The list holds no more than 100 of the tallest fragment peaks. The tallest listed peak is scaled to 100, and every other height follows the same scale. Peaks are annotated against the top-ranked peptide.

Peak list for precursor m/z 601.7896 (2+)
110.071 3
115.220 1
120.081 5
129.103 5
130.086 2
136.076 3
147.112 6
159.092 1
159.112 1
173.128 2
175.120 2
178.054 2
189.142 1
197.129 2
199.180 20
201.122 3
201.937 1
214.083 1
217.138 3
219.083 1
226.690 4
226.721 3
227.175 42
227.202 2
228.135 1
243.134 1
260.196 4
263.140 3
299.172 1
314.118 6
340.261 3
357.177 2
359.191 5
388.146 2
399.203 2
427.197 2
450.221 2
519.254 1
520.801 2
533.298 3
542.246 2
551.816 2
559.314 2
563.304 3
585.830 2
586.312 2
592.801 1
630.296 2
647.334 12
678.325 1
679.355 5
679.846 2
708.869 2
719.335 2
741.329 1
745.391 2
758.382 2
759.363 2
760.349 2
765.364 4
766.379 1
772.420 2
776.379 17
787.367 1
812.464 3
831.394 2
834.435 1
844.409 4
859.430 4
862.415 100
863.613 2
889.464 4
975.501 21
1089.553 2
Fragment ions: y1 = 147.112, y2 = 260.196, y5 = 533.298, y6 = 647.334, y7 = 776.379, y8 = 889.464, b3 = 314.118, b4 = 427.197, b7 = 741.329, y1-H2O = 129.103, y1-NH3 = 130.086, y7-H2O = 758.382, y7-NH3 = 759.363
Proposed sequence: (pyro)-QAMLENASDIK
Certainty: 0.99
Runners-up: none
Molecular formula: C50H83N13O19S
Backbone bonds with an ion: 7 of 10
Source protein: ATP-binding cassette sub-family F member 1 (ABCF1, Q8NE71)
Species: Homo sapiens
Precursor neutral mass: 1201.565 Da

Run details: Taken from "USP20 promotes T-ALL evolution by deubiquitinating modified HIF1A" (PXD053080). Source organism: Homo sapiens. The sample: material: cell lysate immunoprecipitate; genotype: USP20-Flag overexpression; treatment: anti-Flag (USP20-Flag) pull-down. The peptides come from proteins digested with trypsin. Measured on Orbitrap Exploris 480. Processing: isotope clusters collapsed and converted to charge 1; other peaks left as measured.